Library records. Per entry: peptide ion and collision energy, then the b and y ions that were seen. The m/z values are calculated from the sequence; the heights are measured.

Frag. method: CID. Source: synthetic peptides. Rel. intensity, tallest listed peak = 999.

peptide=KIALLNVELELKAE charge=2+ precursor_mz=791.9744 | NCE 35
242.186 50 b2
313.223 30 b3
347.193 140 y3
426.307 70 b4
460.277 160 y4
539.392 150 b5
562.340 30 b10^2
589.319 70 y5
618.882 40 b11^2
635.866 10 y11^2
653.434 70 b6
682.929 110 b12^2
702.403 110 y6
718.448 999 b13^2
727.927 40 y13^2
752.503 170 b7
831.446 140 y7
881.545 150 b8
930.514 80 y8
994.630 140 b9
1044.557 240 y9
1123.672 529 b10
1157.641 160 y10
1236.756 859 b11
1270.725 80 y11
1341.762 190 y12
1364.851 50 b12
1454.846 100 y13

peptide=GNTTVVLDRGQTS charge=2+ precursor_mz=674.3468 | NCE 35
207.098 110 y2
273.119 30 b3
335.156 20 y3
374.167 90 b4
388.698 10 y7^2
392.178 50 y4
438.233 140 y8^2
473.235 180 b5
478.762 20 b9^2
487.767 30 y9^2
507.272 40 b10^2
538.291 80 y10^2
548.279 190 y5
571.302 330 b11^2
572.304 190 b6
588.815 100 y11^2
621.826 989 b12^2
645.836 30 y12^2
663.306 230 y6
685.388 60 b7
776.390 500 y7
800.415 80 b8
875.458 999 y8
956.516 320 b9
974.527 180 y9
1013.537 120 b10
1075.574 100 y10
1141.596 699 b11

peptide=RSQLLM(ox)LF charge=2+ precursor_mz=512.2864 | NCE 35
166.086 170 y1
244.140 20 b2
279.170 669 y2
372.199 40 b3
373.205 240 b6^2
426.206 330 y3
429.747 669 b7^2
485.283 130 b4
539.290 100 y4
598.367 380 b5
652.374 30 y5
745.403 999 b6
780.432 20 y6
858.487 460 b7

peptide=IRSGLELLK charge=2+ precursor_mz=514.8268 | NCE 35
147.113 50 y1
260.197 180 y2
270.192 60 b2
328.690 40 b6^2
357.224 10 b3
373.281 260 y3
385.232 110 b7^2
414.246 20 b4
441.774 20 b8^2
458.285 30 y8^2
502.324 30 y4
527.330 80 b5
656.373 779 b6
672.429 30 y6
759.461 160 y7
769.457 999 b7
882.541 959 b8

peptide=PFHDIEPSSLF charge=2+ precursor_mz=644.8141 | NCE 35
279.170 90 y2
366.202 30 y3
370.174 10 b6^2
382.187 30 b3
418.701 20 b7^2
453.234 20 y4
462.217 50 b8^2
497.214 180 b4
505.733 250 b9^2
522.753 20 y9^2
550.287 699 y5
562.275 999 b10^2
596.288 20 y10^2
610.298 240 b5
679.330 120 y6
739.341 729 b6
792.414 40 y7
836.394 40 b7
907.441 10 y8
923.426 70 b8
1010.458 190 b9
1123.542 130 b10

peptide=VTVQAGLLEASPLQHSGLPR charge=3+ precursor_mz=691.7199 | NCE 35
201.123 10 b2
272.172 30 y2
397.717 10 y7^2
428.250 40 b4
442.277 20 y4
454.259 20 y8^2
499.287 80 b5
502.785 320 y9^2
529.309 30 y5
546.301 140 y10^2
556.309 20 b6
581.820 230 y11^2
646.341 310 y12^2
666.368 50 y6
669.393 90 b7
702.883 290 y13^2
759.425 140 y14^2
782.477 50 b8
787.936 999 y15^2
794.427 30 y7
823.455 759 y16^2
887.484 639 y17^2
901.494 20 b18^2
907.511 20 y8
911.520 30 b9
937.018 709 y18^2
982.557 40 b10
987.542 140 y19^2
1004.564 30 y9
1069.589 30 b11
1091.596 20 y10

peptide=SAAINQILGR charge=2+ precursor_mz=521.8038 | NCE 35
159.076 70 b2
175.119 200 y1
230.114 300 b3
232.140 559 y2
293.687 20 y5^2
343.198 220 b4
345.224 450 y3
350.709 70 y6^2
407.251 180 y7^2
442.769 529 y8^2
457.241 160 b5
458.309 430 y4
478.288 160 y9^2
585.299 140 b6
586.367 280 y5
698.383 180 b7
700.410 999 y6
811.467 210 b8
813.494 270 y7
868.489 70 b9
884.531 170 y8

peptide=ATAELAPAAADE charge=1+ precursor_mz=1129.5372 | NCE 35
486.256 20 b5
557.293 80 b6
573.251 999 y6
644.289 170 y7
654.346 30 b7
725.383 90 b8
757.373 40 y8
796.420 290 b9
867.457 310 b10
886.415 30 y9
957.452 20 y10
982.484 509 b11

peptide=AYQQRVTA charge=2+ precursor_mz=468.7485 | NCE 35
191.103 240 y2
235.108 150 b2
290.171 40 y3
351.698 380 y6^2
363.166 90 b3
373.701 90 b6^2
424.225 999 b7^2
433.230 70 y7^2
446.272 130 y4
491.225 40 b4
574.331 250 y5
647.326 90 b5
702.389 290 y6
746.394 470 b6
847.442 10 b7

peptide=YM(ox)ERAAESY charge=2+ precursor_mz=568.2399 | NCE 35
182.081 190 y1
269.113 589 y2
311.106 90 b2
369.666 40 b6^2
398.156 70 y3
434.187 180 b7^2
440.149 30 b3
469.193 280 y4
477.703 919 b8^2
486.708 30 y8^2
540.230 40 y5
596.250 70 b4
667.287 80 b5
696.331 60 y6
738.324 300 b6
825.374 280 y7
867.367 999 b7
954.399 290 b8
972.409 40 y8

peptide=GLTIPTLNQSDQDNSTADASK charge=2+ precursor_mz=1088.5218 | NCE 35
385.245 20 b4
420.209 20 y4
482.297 10 b5
491.246 10 y5
583.345 10 b6
592.294 20 y6
679.326 40 y7
696.429 40 b7
793.369 70 y8
810.472 20 b8
847.877 10 y16^2
896.403 999 y17^2
908.396 70 y9
938.531 50 b9
952.945 210 y18^2
1003.469 40 y19^2
1025.563 30 b10
1036.454 70 y10
1140.589 30 b11
1151.481 60 y11
1238.513 130 y12
1366.572 60 y13
1383.675 40 b13
1480.615 180 y14
1497.718 20 b14
1584.750 20 b15
1593.699 30 y15
1685.798 20 b16
1694.746 10 y16
1756.835 20 b17
1791.799 420 y17
1871.862 20 b18
1904.883 10 y18

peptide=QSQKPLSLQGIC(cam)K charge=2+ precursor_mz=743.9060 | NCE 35
307.143 100 y2
344.156 100 b3
670.853 100 b12^2
679.877 200 y12^2
718.392 100 y6
805.424 100 y7
1015.560 999 y9

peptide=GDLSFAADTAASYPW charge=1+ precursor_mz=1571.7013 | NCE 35
591.277 15 b6
662.314 31 b7
694.320 15 y6
777.341 31 b8
795.367 31 y7
878.389 61 b9
949.426 154 b10
1020.463 184 b11
1107.495 169 b12
1199.537 46 y11
1270.559 999 b13
1286.569 15 y12
1367.611 92 b14

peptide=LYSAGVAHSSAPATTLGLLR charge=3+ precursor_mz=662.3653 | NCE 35
201.147 20 y3^2
229.658 10 y4^2
277.155 100 b2
286.200 20 y5^2
288.203 50 y2
336.724 20 y6^2
364.187 30 b3
387.248 40 y7^2
400.208 30 b8^2
401.287 80 y3
422.766 30 y8^2
435.224 60 b4
443.725 50 b9^2
458.309 440 y4
471.293 729 y9^2
487.241 40 b10^2
492.245 30 b5
506.811 100 y10^2
522.759 170 b11^2
550.327 70 y11^2
571.393 270 y5
591.314 90 b6
593.843 70 y12^2
606.804 150 b13^2
672.440 160 y6
697.891 70 y14^2
707.852 150 b15^2
747.425 70 y15^2
764.394 220 b16^2
773.488 170 y7
775.936 370 y16^2
792.904 100 b17^2
799.410 50 b8
811.455 150 y17^2
844.525 70 y8
849.446 110 b18^2
854.971 999 y18^2
886.442 60 b9
905.989 70 b19^2
936.502 80 y19^2
941.578 270 y9
973.474 70 b10
1012.615 40 y10
1044.511 370 b11
1099.647 10 y11
1141.564 10 b12
1212.601 20 b13